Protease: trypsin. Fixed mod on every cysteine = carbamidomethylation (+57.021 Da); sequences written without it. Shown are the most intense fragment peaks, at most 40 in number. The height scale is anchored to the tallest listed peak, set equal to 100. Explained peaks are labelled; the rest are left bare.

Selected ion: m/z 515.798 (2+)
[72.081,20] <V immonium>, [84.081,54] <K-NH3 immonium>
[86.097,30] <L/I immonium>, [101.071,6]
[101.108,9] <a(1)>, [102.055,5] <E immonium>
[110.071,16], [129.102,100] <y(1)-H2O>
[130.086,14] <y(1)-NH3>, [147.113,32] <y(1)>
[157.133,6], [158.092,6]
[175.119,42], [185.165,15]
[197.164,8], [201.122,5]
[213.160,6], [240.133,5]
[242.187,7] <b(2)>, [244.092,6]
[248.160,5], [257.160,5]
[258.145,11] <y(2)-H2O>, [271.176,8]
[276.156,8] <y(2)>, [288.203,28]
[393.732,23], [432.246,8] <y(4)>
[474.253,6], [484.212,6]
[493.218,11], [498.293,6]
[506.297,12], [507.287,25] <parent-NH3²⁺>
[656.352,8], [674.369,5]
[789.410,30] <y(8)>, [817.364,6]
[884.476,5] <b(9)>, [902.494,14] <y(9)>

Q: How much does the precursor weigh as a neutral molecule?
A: The m/z less the proton mass (1.00728), all multiplied by 2, is 1029.581 Da.

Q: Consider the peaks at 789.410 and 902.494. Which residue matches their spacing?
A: Between the peaks lies a gap of 113.084, matching leucine or isoleucine (L/I), for which the residue mass is 113.084.

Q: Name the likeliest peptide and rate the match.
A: KLSNGVGVEK
ID confidence: 99%

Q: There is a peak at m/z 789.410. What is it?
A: The ion y(8) gives the peak at m/z 789.410; it corresponds to the last 8 residues (SNGVGVEK), charge 1+.

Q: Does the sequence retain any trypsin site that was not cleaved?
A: Cleavage did not occur after K1; the total is 1.

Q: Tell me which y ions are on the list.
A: y1, y2, y4, y8 and y9.